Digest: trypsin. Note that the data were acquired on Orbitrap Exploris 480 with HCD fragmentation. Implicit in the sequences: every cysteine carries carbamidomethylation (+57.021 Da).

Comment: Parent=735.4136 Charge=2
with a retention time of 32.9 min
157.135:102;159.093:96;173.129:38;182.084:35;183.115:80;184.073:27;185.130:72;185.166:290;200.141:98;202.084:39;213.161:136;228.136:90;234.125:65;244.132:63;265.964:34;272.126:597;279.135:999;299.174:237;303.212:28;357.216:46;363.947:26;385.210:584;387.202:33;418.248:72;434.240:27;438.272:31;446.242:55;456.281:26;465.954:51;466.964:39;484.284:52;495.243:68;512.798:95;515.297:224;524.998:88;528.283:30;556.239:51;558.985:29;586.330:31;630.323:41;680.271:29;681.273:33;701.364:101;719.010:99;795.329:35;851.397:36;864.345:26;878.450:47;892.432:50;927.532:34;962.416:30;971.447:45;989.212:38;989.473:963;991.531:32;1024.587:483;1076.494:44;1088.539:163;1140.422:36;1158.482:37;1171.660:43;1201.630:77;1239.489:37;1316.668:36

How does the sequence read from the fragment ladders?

The uncharged mass of the precursor at m/z 735.4136 (2+) is 1468.813 Da.

y-ion ladder, read starting at the C-terminus, from H2O plus a proton (19.018):
y2 303.212: +284.194 = maybe K + R; order not shown
y3 418.248: +115.036 = D
y4 515.297: +97.049 = P
y5 630.323: +115.026 = D
y6 701.364: +71.041 = A
y8 927.532: +226.168 = maybe L/I + L/I
y9 1024.587: +97.055 = P
y10 1171.660: +147.073 = F
Final y -> MH+: 298.16 = a gap that this step does not resolve

The b series goes from the N-terminus, and its starting value is a proton (1.007):
b2 185.130: +184.123 = maybe A + L/I; order not shown
b3 299.174: +114.044 = N
b4 446.242: +147.068 = F

Together the steps give <184.123>NFP<226.168>ADPD<284.194>, with each open stretch written as its mass.

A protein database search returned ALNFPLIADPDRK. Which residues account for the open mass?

184.123 = AL (calculated 184.121)
226.168 = LI (calculated 226.168)
284.194 = RK (calculated 284.196)
The whole peptide comes to 1468.804 Da, against 1468.813 measured.

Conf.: near certain
Marked peaks: a(2) = 157.14, b(2) = 185.13, b(3) = 299.17, y(2) = 303.21, y(3) = 418.25, b(4) = 446.24, y(9)++ = 512.80, y(4) = 515.30, y(10)++ = 586.33, y(5) = 630.32, y(6) = 701.36, y(8) = 927.53, y(9) = 1024.59, y(10) = 1171.66